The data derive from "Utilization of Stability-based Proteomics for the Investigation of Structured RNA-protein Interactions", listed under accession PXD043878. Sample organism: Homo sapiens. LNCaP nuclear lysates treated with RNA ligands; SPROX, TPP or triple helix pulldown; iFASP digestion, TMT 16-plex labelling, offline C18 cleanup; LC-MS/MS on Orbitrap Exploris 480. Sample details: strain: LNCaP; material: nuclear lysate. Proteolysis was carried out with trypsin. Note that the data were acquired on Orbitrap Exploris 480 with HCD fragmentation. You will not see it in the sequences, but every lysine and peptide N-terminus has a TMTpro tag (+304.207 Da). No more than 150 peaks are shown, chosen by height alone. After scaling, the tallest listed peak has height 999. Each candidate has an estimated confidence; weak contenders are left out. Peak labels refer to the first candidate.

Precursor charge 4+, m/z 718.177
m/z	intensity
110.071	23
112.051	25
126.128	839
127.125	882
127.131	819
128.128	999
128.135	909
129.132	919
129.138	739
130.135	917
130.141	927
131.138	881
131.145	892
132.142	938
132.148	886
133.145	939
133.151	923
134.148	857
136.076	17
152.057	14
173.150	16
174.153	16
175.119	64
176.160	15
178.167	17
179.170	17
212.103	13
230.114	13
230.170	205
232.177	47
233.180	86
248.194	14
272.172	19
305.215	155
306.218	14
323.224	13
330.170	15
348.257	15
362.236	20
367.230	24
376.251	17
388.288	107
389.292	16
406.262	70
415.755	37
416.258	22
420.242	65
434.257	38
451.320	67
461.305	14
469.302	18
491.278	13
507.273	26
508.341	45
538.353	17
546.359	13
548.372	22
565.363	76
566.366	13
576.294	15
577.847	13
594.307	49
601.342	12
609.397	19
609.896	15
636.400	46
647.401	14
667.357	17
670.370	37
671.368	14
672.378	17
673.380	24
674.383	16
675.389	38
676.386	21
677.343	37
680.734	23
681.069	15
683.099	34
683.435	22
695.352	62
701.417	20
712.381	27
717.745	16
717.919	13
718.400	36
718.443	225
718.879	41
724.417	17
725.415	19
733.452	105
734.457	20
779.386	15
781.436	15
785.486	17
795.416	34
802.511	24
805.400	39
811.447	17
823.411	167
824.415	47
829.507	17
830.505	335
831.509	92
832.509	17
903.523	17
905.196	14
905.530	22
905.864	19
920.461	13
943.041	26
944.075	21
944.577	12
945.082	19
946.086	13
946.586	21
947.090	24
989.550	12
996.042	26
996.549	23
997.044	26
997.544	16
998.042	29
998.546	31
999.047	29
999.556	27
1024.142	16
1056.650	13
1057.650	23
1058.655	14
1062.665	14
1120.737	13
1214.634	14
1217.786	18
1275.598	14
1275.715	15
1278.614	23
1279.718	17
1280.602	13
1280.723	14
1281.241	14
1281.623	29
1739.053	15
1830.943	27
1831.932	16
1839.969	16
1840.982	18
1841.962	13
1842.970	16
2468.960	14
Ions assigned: 126.128 = reporter ion; 127.125 = reporter ion; 127.131 = reporter ion; 128.128 = reporter ion; 128.135 = reporter ion; 129.132 = reporter ion; 129.138 = reporter ion; 130.135 = reporter ion; 130.141 = reporter ion; 131.138 = reporter ion; 131.145 = reporter ion; 132.142 = reporter ion; 132.148 = reporter ion; 133.145 = reporter ion; 133.151 = reporter ion; 134.148 = reporter ion; 305.215 = whole tag; 306.218 = whole tag iso1; 367.230 = y(5)++; 415.755 = y(6)++; 416.258 = y(6)++ iso1; 420.242 = b(1); 451.320 = y(1); 507.273 = b(2); 508.341 = y(2); 565.363 = y(3); 566.366 = y(3) iso1; 576.294 = b(3)-H2O; 594.307 = b(3); 636.400 = y(4); 667.357 = a(4); 677.343 = b(4)-H2O; 680.734 = b(11)+++; 681.069 = b(11)+++ iso1; 683.099 = y(12)+++; 683.435 = y(12)+++ iso1; 695.352 = b(4); 725.415 = b(8)++; 733.452 = y(5); 734.457 = y(5) iso1; 785.486 = int PPKSA; 795.416 = a(5); 805.400 = b(5)-H2O; 823.411 = b(5); 824.415 = b(5) iso1; 830.505 = y(6); 831.509 = y(6) iso1; 832.509 = y(6) iso2; 920.461 = b(6); 1024.142 = y(12)++; 1120.737 = int PKSAK; 1217.786 = int PPKSAK
Suggested sequence: DSSTQPPKSAKPPAGGK
How sure: very strong
Intensity explained: 86%
Bond coverage: 13 of 16
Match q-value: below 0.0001
Source protein: Zinc finger CCCH domain-containing protein 18 (ZC3H18, Q86VM9)
Position in protein: 773-789
Measured neutral mass: 2868.679 Da
Residues the ladder does not order: P7-K8, S9-K11